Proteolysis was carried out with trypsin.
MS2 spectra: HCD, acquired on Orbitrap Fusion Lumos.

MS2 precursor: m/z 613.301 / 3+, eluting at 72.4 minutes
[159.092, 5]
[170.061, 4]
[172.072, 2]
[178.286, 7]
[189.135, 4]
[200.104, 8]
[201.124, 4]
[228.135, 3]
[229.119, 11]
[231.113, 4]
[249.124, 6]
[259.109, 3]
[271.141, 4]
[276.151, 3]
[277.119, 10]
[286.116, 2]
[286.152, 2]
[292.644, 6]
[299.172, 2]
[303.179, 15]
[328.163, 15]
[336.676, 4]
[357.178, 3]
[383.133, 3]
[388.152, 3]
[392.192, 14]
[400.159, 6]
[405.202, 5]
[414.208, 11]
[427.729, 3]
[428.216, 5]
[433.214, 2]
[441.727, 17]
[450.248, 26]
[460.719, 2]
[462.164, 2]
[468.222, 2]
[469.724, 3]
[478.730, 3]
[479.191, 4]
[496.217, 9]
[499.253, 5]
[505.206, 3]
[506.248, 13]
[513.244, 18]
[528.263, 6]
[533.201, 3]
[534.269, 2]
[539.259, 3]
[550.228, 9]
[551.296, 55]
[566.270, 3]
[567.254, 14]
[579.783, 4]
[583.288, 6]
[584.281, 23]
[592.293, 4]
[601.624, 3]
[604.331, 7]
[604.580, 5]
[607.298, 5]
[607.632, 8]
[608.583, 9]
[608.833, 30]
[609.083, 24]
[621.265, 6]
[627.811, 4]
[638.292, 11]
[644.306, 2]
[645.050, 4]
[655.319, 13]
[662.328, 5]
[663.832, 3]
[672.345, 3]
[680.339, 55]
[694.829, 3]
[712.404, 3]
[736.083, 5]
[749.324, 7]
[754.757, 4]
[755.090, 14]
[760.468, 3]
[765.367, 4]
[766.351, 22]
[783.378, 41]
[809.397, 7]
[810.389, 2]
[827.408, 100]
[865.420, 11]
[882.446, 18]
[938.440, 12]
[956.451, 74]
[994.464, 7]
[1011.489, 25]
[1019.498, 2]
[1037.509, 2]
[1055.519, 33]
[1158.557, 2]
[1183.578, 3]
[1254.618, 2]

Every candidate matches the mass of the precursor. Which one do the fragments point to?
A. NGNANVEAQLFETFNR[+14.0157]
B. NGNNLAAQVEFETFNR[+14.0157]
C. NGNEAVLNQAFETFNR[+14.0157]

B, i.e. NGNNLAAQVEFETFNR[+14.0157]. For the b and y ions, the match counts are 12 for A, 26 for B and 12 for C.

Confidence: high, 90%
Marked peaks: 189.135 y1 | 303.179 y2 | 450.248 y3 | 551.296 y4 | 276.151 y4^2+ | 680.339 y5 | 827.408 y6 | 414.208 y6^2+ | 956.451 y7 | 478.730 y7^2+ | 1055.519 y8 | 528.263 y8^2+ | 1183.578 y9 | 592.293 y9^2+ | 1254.618 y10 | 627.811 y10^2+ | 172.072 b2 | 286.116 b3 | 400.159 b4 | 513.244 b5 | 584.281 b6 | 655.319 b7 | 783.378 b8 | 882.446 b9 | 1011.489 b10 | 1158.557 b11 | 286.152 y2-17 | 534.269 y4-17 | 662.328 y5-18 | 809.397 y6-18 | 405.202 y6-18^2+ | 938.440 y7-18 | 469.724 y7-18^2+ | 1037.509 y8-18 | 583.288 y9-18^2+ | 383.133 b4-17 | 496.217 b5-17 | 566.270 b6-18 | 567.254 b6-17 | 638.292 b7-17 | 765.367 b8-18 | 766.351 b8-17 | 865.420 b9-17 | 994.464 b10-17 | 607.298 precursor-18^3+ | 607.632 precursor-17^3+ | 200.104 internal AQ | 201.124 internal VE-28 | 228.135 internal NL | 229.119 internal VE | 231.113 internal TF-18 | 249.124 internal TF | 259.109 internal EF-18 | 271.141 internal AAQ | 277.119 internal EF | 299.172 internal NLA | 357.178 internal QVE | 428.216 internal AQVE